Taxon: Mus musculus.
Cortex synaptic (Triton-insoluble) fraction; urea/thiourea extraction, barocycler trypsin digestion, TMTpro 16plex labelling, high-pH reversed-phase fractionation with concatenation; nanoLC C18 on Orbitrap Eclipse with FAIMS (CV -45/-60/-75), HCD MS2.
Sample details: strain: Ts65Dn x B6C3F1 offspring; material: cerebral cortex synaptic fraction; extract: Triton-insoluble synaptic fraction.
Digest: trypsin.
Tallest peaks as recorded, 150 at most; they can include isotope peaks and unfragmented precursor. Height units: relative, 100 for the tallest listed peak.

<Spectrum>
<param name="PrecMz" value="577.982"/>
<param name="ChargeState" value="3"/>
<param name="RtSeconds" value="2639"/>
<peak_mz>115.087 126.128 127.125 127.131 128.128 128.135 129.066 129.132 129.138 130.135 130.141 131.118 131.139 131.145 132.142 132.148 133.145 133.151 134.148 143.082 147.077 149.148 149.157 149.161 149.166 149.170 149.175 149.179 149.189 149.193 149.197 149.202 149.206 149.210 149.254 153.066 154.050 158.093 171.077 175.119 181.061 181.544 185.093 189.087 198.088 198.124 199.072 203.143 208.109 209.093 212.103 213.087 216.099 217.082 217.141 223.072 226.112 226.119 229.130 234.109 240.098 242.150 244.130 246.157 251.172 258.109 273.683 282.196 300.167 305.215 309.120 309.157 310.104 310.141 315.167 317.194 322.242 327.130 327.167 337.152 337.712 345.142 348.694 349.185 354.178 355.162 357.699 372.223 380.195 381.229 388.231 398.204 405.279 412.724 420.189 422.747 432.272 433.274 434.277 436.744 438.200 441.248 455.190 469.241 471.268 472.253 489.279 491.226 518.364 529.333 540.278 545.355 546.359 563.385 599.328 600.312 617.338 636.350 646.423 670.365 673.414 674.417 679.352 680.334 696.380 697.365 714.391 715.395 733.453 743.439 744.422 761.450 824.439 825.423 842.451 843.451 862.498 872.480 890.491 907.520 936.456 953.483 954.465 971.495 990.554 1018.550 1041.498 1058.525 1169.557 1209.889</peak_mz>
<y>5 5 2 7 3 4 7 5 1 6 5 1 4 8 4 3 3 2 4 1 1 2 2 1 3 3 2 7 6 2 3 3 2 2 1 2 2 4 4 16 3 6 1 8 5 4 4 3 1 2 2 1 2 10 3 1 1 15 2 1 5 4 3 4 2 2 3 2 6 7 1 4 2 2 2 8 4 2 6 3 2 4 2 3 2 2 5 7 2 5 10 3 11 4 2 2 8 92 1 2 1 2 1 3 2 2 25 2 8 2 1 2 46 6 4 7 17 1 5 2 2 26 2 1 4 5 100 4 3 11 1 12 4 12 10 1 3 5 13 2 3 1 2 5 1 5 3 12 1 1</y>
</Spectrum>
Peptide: [+304.2071]-QLQSEQPQTAAAR, very high
Modified residues: a TMTpro tag on the N-terminus
Calculated monoisotopic mass: 1730.9236 Da
Source protein: V-type proton ATPase subunit H (Atp6v1h, Q8BVE3)
Residues: 470-482
Organism: Mus musculus
Residues whose order the peaks leave open: none
Identified fragments:
- 714.391: y7
- 433.274: b1
- 546.359: b2
- 674.417: b3
- 489.279: y5
- 617.338: y6
- 175.119: y1
- 226.119: QP internal
- 890.491: b5
- 761.450: b4
- 825.423: y8-NH3
- 1058.525: y10
- 743.439: b4-H2O
- 405.279: a1
- 842.451: y8
- 217.082: SE internal
- 388.231: y4
- 317.194: y3
- 518.364: a2
- 189.087: SE-CO internal
- 131.145: reporter ion
- 600.312: y6-NH3
- 127.131: reporter ion
- 305.215: cleaved tag
- 130.135: reporter ion
- 327.167: PQT internal
- 300.167: y3-NH3
- 357.699: y7^2
- 646.423: a3
- 129.132: reporter ion
- 240.098: EQ-H2O internal
- 126.128: reporter ion
- 130.141: reporter ion
- 115.087: AA-CO internal
- 971.495: y9
- 697.365: y7-NH3
- 198.088: QS-H2O internal
- 1018.550: b6
- 872.480: b5-H2O
- 128.135: reporter ion
- 242.150: LQ internal
- 412.724: y8-H2O^2
- 199.072: SE-H2O internal
- 715.395: y7 isotope
- 198.124: QP-CO internal
- 309.157: PQT-H2O internal
- 345.142: QSE internal
- 132.142: reporter ion
- 696.380: y7-H2O
- 824.439: y8-H2O
- 134.148: reporter ion
- 158.093: y1-NH3
- 131.139: reporter ion
- 599.328: y6-H2O
- 246.157: y2
- 349.185: y7-NH3^2
- 1041.498: y10-NH3
- 862.498: a5
- 133.145: reporter ion
- 337.152: EQP-H2O internal
- 128.128: reporter ion
- 398.204: PQTA internal
- 469.241: PQTAA internal
- 132.148: reporter ion
- 733.453: a4
- 244.130: TAA internal
- 529.333: b2-NH3
- 354.178: QPQ internal
- 133.151: reporter ion
- 954.465: y9-NH3
- 348.694: y7-H2O^2
- 127.125: reporter ion
- 229.130: y2-NH3
- 258.109: EQ internal
- 472.253: y5-NH3
- 216.099: QS internal
- 315.167: TAAA internal
- 355.162: EQP internal
- 471.268: y5-H2O
- 327.130: QSE-H2O internal
- 744.422: b4-NH3
- 990.554: a6
- 953.483: y9-H2O
- 540.278: PQTAAA internal
- 143.082: AA internal
- 843.451: y8 isotope
- 1169.557: y11-NH3
- 434.277: b1 isotope
- 129.138: reporter ion